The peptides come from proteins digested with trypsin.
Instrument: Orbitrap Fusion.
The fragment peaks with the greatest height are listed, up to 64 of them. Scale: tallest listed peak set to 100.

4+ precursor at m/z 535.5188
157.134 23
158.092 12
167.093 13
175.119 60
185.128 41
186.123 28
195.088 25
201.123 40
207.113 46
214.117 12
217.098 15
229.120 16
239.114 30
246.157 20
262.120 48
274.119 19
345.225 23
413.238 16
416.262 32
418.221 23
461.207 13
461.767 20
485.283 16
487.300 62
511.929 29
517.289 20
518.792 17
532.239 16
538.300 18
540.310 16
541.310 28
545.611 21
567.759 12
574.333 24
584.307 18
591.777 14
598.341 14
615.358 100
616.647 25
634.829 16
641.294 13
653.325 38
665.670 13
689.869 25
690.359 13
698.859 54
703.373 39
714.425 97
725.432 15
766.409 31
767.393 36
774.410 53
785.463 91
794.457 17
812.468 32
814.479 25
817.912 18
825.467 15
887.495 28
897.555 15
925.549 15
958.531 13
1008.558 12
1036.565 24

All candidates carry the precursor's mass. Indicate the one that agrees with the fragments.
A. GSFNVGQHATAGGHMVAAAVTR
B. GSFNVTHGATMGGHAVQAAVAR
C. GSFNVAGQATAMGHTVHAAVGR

B; GSFNVTHGATMGGHAVQAAVAR. The b and y ions that match come to 5 for A, 20 for B and 5 for C.

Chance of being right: 0.99
Peak annotations: y1 175.119 | y2 246.157 | y3 345.225 | y4 416.262 | y5 487.300 | y6 615.358 | y7 714.425 | y8 785.463 | y9^2 461.767 | y11 1036.565 | y11^2 518.792 | y12^2 584.307 | y13^2 634.829 | y15^2 698.859 | y16^2 767.393 | y16^3 511.929 | y17^2 817.912 | y17^3 545.611 | y19^3 616.647 | y20^3 665.670 | y1-17 158.092 | b3-18 274.119 | internal-HG-28 167.093 | internal-NV-28 186.123 | internal-HG 195.088 | internal-VT 201.123 | internal-NV 214.117 | internal-TH 239.114 | internal-FN 262.120